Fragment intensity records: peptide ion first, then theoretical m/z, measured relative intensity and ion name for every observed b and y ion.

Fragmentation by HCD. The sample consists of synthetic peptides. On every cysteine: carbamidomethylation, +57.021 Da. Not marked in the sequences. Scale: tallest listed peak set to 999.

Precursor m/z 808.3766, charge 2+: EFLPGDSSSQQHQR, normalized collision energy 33
m/z 175.119; RelativeIntensity 71; label y1
m/z 277.118; RelativeIntensity 334; label b2
m/z 303.178; RelativeIntensity 53; label y2
m/z 390.202; RelativeIntensity 28; label b3
m/z 440.236; RelativeIntensity 92; label y3
m/z 479.228; RelativeIntensity 51; label y8(2+)
m/z 536.742; RelativeIntensity 12; label y9(2+)
m/z 565.253; RelativeIntensity 53; label y10(2+)
m/z 568.295; RelativeIntensity 47; label y4
m/z 613.779; RelativeIntensity 999; label y11(2+)
m/z 670.321; RelativeIntensity 101; label y12(2+)
m/z 696.354; RelativeIntensity 31; label y5
m/z 783.386; RelativeIntensity 71; label y6
m/z 870.418; RelativeIntensity 70; label y7
m/z 957.450; RelativeIntensity 159; label y8
m/z 1072.477; RelativeIntensity 33; label y9
m/z 1129.498; RelativeIntensity 138; label y10
m/z 1226.551; RelativeIntensity 581; label y11

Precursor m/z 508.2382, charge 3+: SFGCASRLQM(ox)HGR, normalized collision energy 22
m/z 175.119; RelativeIntensity 8; label y1
m/z 235.108; RelativeIntensity 146; label b2
m/z 292.129; RelativeIntensity 24; label b3
m/z 369.199; RelativeIntensity 4; label y3
m/z 383.669; RelativeIntensity 4; label b7(2+)
m/z 440.211; RelativeIntensity 5; label b8(2+)
m/z 452.160; RelativeIntensity 9; label b4
m/z 457.243; RelativeIntensity 13; label y7(2+)
m/z 500.759; RelativeIntensity 45; label y8(2+)
m/z 516.235; RelativeIntensity 8; label y4
m/z 523.197; RelativeIntensity 5; label b5
m/z 536.277; RelativeIntensity 98; label y9(2+)
m/z 577.758; RelativeIntensity 5; label b10(2+)
m/z 616.293; RelativeIntensity 93; label y10(2+)
m/z 644.804; RelativeIntensity 999; label y11(2+)
m/z 718.338; RelativeIntensity 16; label y12(2+)

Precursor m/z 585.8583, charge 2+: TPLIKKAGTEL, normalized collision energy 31
m/z 132.102; RelativeIntensity 106; label y1
m/z 199.108; RelativeIntensity 237; label b2
m/z 312.192; RelativeIntensity 437; label b3
m/z 425.276; RelativeIntensity 141; label b4
m/z 455.790; RelativeIntensity 30; label b9(2+)
m/z 486.808; RelativeIntensity 172; label y9(2+)
m/z 520.311; RelativeIntensity 247; label b10(2+)
m/z 535.334; RelativeIntensity 999; label y10(2+)
m/z 618.346; RelativeIntensity 261; label y6
m/z 681.466; RelativeIntensity 30; label b6
m/z 746.441; RelativeIntensity 672; label y7
m/z 752.503; RelativeIntensity 32; label b7
m/z 809.524; RelativeIntensity 44; label b8
m/z 859.525; RelativeIntensity 511; label y8
m/z 910.572; RelativeIntensity 40; label b9
m/z 972.609; RelativeIntensity 361; label y9

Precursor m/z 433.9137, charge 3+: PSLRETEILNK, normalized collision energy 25
m/z 131.081; RelativeIntensity 14; label y2(2+)
m/z 147.113; RelativeIntensity 154; label y1
m/z 185.092; RelativeIntensity 46; label b2
m/z 244.166; RelativeIntensity 30; label y4(2+)
m/z 261.156; RelativeIntensity 83; label y2
m/z 342.687; RelativeIntensity 15; label b6(2+)
m/z 374.240; RelativeIntensity 61; label y3
m/z 407.209; RelativeIntensity 151; label b7(2+)
m/z 463.751; RelativeIntensity 161; label b8(2+)
m/z 487.324; RelativeIntensity 32; label y4
m/z 501.783; RelativeIntensity 29; label y8(2+)
m/z 520.293; RelativeIntensity 46; label b9(2+)
m/z 558.325; RelativeIntensity 249; label y9(2+)
m/z 577.314; RelativeIntensity 44; label b10(2+)
m/z 601.841; RelativeIntensity 999; label y10(2+)
m/z 616.366; RelativeIntensity 18; label y5
m/z 813.410; RelativeIntensity 93; label b7
m/z 926.494; RelativeIntensity 94; label b8
m/z 1039.578; RelativeIntensity 38; label b9